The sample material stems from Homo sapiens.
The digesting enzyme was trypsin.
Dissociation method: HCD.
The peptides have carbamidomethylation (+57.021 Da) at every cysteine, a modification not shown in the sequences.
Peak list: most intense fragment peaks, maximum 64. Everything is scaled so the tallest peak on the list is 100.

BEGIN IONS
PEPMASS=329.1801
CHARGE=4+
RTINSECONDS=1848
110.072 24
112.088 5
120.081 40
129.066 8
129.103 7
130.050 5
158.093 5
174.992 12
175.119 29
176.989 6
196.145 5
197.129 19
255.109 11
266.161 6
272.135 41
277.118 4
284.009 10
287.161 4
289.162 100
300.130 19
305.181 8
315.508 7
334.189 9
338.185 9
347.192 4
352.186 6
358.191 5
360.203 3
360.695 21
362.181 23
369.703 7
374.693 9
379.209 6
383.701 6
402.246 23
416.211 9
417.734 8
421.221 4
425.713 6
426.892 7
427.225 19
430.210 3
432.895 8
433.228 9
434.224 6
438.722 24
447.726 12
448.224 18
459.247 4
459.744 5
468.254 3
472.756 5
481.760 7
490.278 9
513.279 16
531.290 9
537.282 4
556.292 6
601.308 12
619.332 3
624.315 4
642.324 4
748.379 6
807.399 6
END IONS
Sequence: QIHKFEELNR
Confidence: almost certain
Alternatives: n/a
Formula: C58H92N18O17 | Calculated mass: 1312.6888 Da | Precursor error: +1.9 ppm | Matched intensity: 54% | Backbone bonds with an ion: 7 of 9 | Source protein: Eukaryotic translation initiation factor 3 subunit L (EIF3L, Q9Y262) | Taxon: Homo sapiens | Measured neutral mass: 1312.691 Da
Interpreted peaks: 110.072 H immonium, 112.088 R-NH3 immonium, 120.081 F immonium, 158.093 y1-NH3, 175.119 y1, 266.161 internal HK, 272.135 y2-NH3, 277.118 internal FE, 289.162 y2, 358.191 y8^3, 362.181 b3-NH3, 379.209 b3, 383.701 b6-NH3^2, 402.246 y3, 447.726 b7-H2O^2, 448.224 b7-NH3^2, 459.247 y7-H2O^2, 468.254 y7^2, 490.278 b4-NH3, 513.279 b8^2, 531.290 y4, 642.324 y5-H2O, 807.399 y6